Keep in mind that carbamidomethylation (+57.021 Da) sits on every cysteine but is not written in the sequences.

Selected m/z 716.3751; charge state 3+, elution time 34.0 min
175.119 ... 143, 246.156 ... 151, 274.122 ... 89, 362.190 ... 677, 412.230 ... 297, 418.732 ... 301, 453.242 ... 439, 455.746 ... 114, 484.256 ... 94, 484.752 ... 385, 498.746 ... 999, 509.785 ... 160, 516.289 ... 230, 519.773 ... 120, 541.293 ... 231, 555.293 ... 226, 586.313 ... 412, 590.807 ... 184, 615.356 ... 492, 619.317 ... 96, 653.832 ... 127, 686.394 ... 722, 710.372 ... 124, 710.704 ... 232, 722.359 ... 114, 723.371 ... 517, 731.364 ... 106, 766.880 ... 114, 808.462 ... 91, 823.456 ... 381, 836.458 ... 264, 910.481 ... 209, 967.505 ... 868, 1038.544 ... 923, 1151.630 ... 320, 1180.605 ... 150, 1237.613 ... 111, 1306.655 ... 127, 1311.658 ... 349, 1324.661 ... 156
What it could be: {"RINMAHLCIAGSHAVNGVAR": "99%"}
Molecular formula: C89H151N33O25S2
Theoretical neutral mass: 2146.1000 Da
Error: +1.6 ppm
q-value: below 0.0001
Order taken from the database: R1-A5, N16-V18
Peak annotations:
m/z 175.119: y1 +R
m/z 246.156: y2 +A
m/z 516.289: y5 +NGV
m/z 615.356: y6 +V
m/z 686.394: y7 +A
m/z 823.456: y8 +H
m/z 412.230: y8++
m/z 910.481: y9 +S
m/z 455.746: y9++
m/z 967.505: y10 +G
m/z 484.256: y10++
m/z 1038.544: y11 +A
m/z 519.773: y11++
m/z 1151.630: y12 +I
m/z 1311.658: y13 +C
m/z 586.313: b5
m/z 723.371: b6 +H
m/z 362.190: b6++
m/z 836.458: b7 +L
m/z 418.732: b7++
m/z 498.746: b8++ +C
m/z 555.293: b9++ +I
m/z 1180.605: b10 +A
m/z 590.807: b10++
m/z 619.317: b11++ +G
m/z 1324.661: b12 +S
m/z 731.364: b13++ +H
m/z 766.880: b14++ +A
m/z 1306.655: b12-H2O
m/z 653.832: b12-H2O++
m/z 722.359: b13-H2O++
m/z 808.462: a7
m/z 710.372: parent-H2O+++
m/z 710.704: parent-NH3+++
m/z 274.122: int(LC)

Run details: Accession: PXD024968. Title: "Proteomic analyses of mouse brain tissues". Biological source: Mus musculus. Digestion of the proteins employed trypsin. MS instrument: Q Exactive HF | fragmentation: HCD.